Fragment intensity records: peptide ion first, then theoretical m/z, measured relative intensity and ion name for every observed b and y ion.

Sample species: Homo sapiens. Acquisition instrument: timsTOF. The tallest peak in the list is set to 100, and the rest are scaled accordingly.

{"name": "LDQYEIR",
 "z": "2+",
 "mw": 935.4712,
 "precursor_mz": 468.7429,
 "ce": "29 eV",
 "mzs": [229.118,288.203,357.177,417.246,520.240,580.309,649.283,708.367,762.367,823.394],
 "intensities": [26,26,33,39,14,88,18,100,33,92],
 "assignment": ["b2","y2","b3","y3","b4","y4","b5","y5","b6","y6"]}

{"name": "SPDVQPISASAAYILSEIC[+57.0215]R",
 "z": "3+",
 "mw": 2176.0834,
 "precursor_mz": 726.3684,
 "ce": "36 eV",
 "mzs": [300.119,527.246,577.276,598.311,664.308,737.383,777.392,777.403,824.415,890.476,895.452,982.484,1053.521,1053.540,1124.558,1124.577,1195.614,1287.622],
 "intensities": [73,38,50,82,83,22,69,57,46,59,30,53,28,100,29,20,26,21],
 "assignment": ["b3","b5","y4","y10(2+)","y5","b7","y6","y14(2+)","b8","y7","b9","b10","b11","y8","b12","y9","y10","b13"]}

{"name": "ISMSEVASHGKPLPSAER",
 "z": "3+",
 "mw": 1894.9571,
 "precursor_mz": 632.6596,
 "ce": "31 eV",
 "mzs": [546.301,548.238,559.283,589.817,647.307,739.392,769.420,782.908,848.428,891.944,954.537],
 "intensities": [36,51,27,60,45,82,50,100,79,65,51],
 "assignment": ["y10(2+)","b5","y5","y11(2+)","b6","y14(2+)","y7","y15(2+)","y16(2+)","y17(2+)","y9"]}

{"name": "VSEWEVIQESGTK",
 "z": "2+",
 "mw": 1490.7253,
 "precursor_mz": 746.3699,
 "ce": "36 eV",
 "mzs": [316.150,392.214,502.230,521.257,631.272,649.315,730.341,762.399,861.468,990.510,1176.589,1187.558,1305.632,1392.664],
 "intensities": [45,57,49,71,42,44,32,17,27,100,18,33,30,13],
 "assignment": ["b3","y4","b4","y5","b5","y6","b6","y7","y8","y9","y10","b10","y11","y12"]}

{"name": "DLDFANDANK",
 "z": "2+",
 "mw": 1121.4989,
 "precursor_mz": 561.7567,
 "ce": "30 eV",
 "mzs": [229.118,261.156,332.193,344.145,447.220,491.214,561.263,562.251,632.300,779.368,894.395],
 "intensities": [77,81,61,60,55,59,66,77,100,51,74],
 "assignment": ["b2","y2","y3","b3","y4","b4","y5","b5","y6","y7","y8"]}

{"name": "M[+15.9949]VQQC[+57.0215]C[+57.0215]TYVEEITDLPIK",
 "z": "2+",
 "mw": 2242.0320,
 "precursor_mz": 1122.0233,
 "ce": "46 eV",
 "mzs": [357.250,375.170,470.334,585.361,663.259,686.408,799.492,823.290,924.337,928.535,1057.578,1087.401,1156.646,1186.469,1580.788],
 "intensities": [37,84,26,52,40,100,25,34,40,59,24,33,44,23,46],
 "assignment": ["y3","b3","y4","y5","b5","y6","y7","b6","b7","y8","y9","b8","y10","b9","y13"]}

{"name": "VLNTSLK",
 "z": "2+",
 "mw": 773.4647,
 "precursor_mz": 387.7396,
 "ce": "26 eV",
 "mzs": [213.160,260.197,327.203,347.229,448.277,562.320,675.404],
 "intensities": [28,17,16,19,17,100,34],
 "assignment": ["b2","y2","b3","y3","y4","y5","y6"]}

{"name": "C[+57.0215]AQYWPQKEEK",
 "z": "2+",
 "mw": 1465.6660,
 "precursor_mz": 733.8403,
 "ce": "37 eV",
 "mzs": [232.075,276.155,360.134,405.198,523.197,533.293,661.352,709.276,758.404,806.329,944.484,1062.483,1107.547,1191.525,1235.605,1320.568],
 "intensities": [22,40,47,13,98,28,5,19,100,17,24,19,22,13,20,12],
 "assignment": ["b2","y2","b3","y3","b4","y4","y5","b5","y6","b6","y7","b8","y8","b9","y9","b10"]}

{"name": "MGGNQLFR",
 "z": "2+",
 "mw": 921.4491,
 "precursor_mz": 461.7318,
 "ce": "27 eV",
 "mzs": [322.187,360.134,435.271,488.192,563.330,601.276,677.373,734.394,791.416],
 "intensities": [49,22,16,40,43,24,51,63,100],
 "assignment": ["y2","b4","y3","b5","y4","b6","y5","y6","y7"]}

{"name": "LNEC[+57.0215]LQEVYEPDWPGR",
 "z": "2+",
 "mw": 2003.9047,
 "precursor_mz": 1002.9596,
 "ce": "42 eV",
 "mzs": [329.193,357.177,515.273,517.208,630.292,727.352,758.350,856.395,887.393,986.461,1019.458,1118.526,1149.525,1247.569,1278.567,1676.726],
 "intensities": [66,29,53,65,77,43,59,100,34,41,27,48,56,29,40,36],
 "assignment": ["y3","b3","y4","b4","b5","y6","b6","y7","b7","b8","y8","y9","b9","y10","b10","b13"]}

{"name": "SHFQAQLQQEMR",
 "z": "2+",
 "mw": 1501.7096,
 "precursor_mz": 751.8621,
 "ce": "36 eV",
 "mzs": [563.261,571.262,691.319,812.405,932.462,1131.557,1278.626],
 "intensities": [100,22,29,39,42,30,42],
 "assignment": ["y4","b5","y5","b7","y7","y9","y10"]}